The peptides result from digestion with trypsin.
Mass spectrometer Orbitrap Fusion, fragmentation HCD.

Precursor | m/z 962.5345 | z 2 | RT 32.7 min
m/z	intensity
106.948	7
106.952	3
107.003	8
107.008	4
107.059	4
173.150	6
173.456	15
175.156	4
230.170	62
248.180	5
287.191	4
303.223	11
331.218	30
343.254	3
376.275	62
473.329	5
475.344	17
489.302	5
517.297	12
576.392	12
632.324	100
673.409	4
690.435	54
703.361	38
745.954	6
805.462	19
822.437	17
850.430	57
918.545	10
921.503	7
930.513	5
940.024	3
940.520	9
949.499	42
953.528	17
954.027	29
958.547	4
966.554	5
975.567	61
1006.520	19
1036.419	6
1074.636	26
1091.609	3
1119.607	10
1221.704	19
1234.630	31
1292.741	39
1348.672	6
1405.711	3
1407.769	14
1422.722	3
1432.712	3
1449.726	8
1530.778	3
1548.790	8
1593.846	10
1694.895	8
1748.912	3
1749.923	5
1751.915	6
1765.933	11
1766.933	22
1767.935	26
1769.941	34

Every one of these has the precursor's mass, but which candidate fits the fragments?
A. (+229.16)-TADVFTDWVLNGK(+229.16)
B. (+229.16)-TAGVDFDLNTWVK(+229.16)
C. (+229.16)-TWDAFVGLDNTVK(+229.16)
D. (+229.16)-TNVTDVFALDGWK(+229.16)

Choice C ((+229.16)-TWDAFVGLDNTVK(+229.16)). A count of matched b and y ions gives 5 for A, 6 for B, 24 for C and 4 for D.

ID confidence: 0.99
Identified fragments: tag ion at 230.170, a1 at 303.223, b1 at 331.218, y1 at 376.275, y2 at 475.344, a2 at 489.302, b2 at 517.297, y3 at 576.392, b3 at 632.324, y4-17 at 673.409, y4 at 690.435, b4 at 703.361, y5 at 805.462, a5 at 822.437, b5 at 850.430, y6 at 918.545, a6 at 921.503, b6 at 949.499, parent-18(2+) at 953.528, parent-17(2+) at 954.027, y7-17 at 958.547, y7 at 975.567, b7 at 1006.520, y8 at 1074.636, a8 at 1091.609, b8 at 1119.607, y9 at 1221.704, b9 at 1234.630, y10 at 1292.741, b10 at 1348.672, y11 at 1407.769, b11 at 1449.726, b12-18 at 1530.778, b12 at 1548.790, y12 at 1593.846